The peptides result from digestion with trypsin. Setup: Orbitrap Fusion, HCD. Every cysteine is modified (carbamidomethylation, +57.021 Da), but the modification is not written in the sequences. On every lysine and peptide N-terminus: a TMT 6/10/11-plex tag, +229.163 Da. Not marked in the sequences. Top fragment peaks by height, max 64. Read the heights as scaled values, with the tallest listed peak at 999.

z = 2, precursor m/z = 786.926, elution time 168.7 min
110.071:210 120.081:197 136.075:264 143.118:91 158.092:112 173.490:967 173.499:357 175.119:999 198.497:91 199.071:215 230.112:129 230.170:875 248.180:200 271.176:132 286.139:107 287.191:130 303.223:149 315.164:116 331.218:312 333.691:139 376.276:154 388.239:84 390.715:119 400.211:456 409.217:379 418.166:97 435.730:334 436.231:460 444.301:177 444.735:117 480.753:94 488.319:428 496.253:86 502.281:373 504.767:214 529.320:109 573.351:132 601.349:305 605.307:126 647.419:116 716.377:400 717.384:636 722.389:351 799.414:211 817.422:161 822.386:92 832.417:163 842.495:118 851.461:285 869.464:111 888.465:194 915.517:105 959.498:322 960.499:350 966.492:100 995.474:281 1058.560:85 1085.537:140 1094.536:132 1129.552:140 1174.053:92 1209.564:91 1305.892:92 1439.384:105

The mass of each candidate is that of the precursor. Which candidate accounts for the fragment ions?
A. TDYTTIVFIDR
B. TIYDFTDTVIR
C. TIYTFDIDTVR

TIYDFTDTVIR, choice B. Matches (b and y ions) = 2 for A, 10 for B and 5 for C.

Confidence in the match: 99%
Peak annotations:
- imm. F, 120.081
- imm. Y, 136.075
- y1-NH3, 158.092
- y1, 175.119
- cleaved tag, 230.170
- y2-NH3, 271.176
- a1, 303.223
- b1, 331.218
- b2, 444.301
- y4, 488.319
- b4, 722.389
- y7, 851.461
- b5, 869.464
- y8, 966.492
- b7, 1085.537
- y9, 1129.552